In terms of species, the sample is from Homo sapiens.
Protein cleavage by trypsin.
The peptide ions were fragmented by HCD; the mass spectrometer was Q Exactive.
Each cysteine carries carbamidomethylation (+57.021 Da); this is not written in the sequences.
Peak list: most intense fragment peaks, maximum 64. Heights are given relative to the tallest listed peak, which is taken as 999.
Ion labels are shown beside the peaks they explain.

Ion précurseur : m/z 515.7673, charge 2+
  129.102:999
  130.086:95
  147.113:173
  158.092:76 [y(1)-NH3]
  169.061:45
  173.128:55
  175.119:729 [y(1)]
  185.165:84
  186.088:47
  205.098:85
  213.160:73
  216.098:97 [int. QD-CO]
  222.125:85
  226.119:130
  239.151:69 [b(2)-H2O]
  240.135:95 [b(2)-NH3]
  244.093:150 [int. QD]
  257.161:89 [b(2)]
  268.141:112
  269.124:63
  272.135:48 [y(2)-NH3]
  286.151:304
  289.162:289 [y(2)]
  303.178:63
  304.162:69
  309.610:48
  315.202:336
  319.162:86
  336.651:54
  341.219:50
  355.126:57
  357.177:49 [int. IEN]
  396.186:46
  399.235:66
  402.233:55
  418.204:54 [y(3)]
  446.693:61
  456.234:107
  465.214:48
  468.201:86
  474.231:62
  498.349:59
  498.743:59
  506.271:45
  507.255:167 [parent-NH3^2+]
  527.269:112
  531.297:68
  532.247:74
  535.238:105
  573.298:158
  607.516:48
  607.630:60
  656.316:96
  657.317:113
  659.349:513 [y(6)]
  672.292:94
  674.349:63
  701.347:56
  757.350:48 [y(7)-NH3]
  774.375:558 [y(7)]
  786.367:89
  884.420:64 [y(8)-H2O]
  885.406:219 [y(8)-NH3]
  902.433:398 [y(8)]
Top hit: KQDGAIENR
Confidence: near certain, 99%
Monoisotopic mass: 1029.5203 Da; Mass error: -0.3 ppm; Bonds covered: 6 of 8; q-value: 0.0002; Taxon: Homo sapiens; Precursor neutral mass: 1029.520 Da